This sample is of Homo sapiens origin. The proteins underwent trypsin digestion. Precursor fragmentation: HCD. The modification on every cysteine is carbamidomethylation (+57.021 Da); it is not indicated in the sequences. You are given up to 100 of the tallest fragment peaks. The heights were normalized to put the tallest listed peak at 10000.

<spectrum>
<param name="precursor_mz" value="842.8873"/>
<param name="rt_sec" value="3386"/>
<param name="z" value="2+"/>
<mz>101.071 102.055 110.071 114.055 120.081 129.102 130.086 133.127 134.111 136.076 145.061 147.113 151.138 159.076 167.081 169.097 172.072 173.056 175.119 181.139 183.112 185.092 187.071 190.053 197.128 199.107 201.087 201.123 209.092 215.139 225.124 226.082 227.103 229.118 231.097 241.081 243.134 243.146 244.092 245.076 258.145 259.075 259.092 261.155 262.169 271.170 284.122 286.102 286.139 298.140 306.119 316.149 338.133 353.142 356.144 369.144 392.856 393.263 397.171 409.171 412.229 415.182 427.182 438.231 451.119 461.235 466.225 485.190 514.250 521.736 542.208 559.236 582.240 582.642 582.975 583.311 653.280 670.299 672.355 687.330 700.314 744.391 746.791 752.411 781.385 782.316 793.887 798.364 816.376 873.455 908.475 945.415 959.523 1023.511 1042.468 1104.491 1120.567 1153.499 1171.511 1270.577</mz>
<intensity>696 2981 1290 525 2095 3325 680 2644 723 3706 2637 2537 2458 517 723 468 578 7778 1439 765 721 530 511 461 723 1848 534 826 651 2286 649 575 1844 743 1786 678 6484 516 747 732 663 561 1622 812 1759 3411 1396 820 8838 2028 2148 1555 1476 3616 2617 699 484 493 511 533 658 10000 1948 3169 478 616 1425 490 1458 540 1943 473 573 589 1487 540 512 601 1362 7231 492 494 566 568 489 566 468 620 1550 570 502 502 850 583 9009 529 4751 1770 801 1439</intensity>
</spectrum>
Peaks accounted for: 147.113 y1+; 261.155 y2+; 461.235 y4+; 687.330 y6+; 816.376 y7+; 945.415 y8+; 1042.468 y9+; 521.736 y9++; 1171.511 y10+; 1270.577 y11+; 700.314 y12++; 173.056 b1+; 286.139 b2+; 415.182 b3+; 514.250 b4+; 129.102 y1-H2O+; 130.086 y1-NH3+; 243.146 y2-H2O+; 670.299 y6-NH3+; 798.364 y7-H2O+; 1153.499 y10-H2O+; 397.171 b3-H2O+; 145.061 a1+; 258.145 a2+; 298.140 internal PEA; 338.133 internal EPE-H2O; 356.144 internal EPE; 427.182 internal EPEA; 485.190 internal EPEE; 582.240 internal PEEPE; 653.280 internal PEEPEA; 102.055 imm E
Candidate sequences: {"(carb)-Q(deam)LEVEPEEPEAENK": "90%"}
Calculated monoisotopic mass: 1683.7475 Da
Precursor error: +7.4 ppm
Share of listed intensity explained: 48%
Cleavages seen: 11 of 13
Protein's organism: Homo sapiens
Neutral mass: 1683.760 Da